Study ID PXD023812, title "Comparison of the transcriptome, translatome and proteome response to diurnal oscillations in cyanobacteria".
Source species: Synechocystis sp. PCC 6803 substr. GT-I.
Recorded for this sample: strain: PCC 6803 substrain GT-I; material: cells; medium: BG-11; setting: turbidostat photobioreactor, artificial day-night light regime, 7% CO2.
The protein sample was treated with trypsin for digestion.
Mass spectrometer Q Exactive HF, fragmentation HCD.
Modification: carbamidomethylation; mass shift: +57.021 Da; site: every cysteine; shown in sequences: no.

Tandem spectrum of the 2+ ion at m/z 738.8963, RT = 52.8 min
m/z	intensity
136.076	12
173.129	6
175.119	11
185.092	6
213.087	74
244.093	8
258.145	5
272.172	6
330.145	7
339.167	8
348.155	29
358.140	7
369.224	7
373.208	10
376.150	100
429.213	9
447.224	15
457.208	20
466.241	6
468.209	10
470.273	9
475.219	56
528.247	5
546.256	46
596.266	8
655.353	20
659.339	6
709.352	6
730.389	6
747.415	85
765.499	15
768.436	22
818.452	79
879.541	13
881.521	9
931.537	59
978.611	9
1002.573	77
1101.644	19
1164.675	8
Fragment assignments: {"272.172": "y2 +RP", "369.224": "y3 +P", "470.273": "y4 +T", "655.353": "y6 +GQ", "768.436": "y7 +L", "881.521": "y8 +I", "339.167": "b3 +(pyro)-QLN", "468.209": "b4 +E", "596.266": "b5 +Q", "709.352": "b6 +I"}
Plausible peptides:
1. (pyro)-QLNEQILGQTPRP [highly likely]
Modifications: cyclisation to pyroglutamate on the N-terminus
Chemical formula: C64H105N19O21
Calculated mass: 1475.7732 Da
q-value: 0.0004
From protein: Amidase enhancer (lytB, Q55763)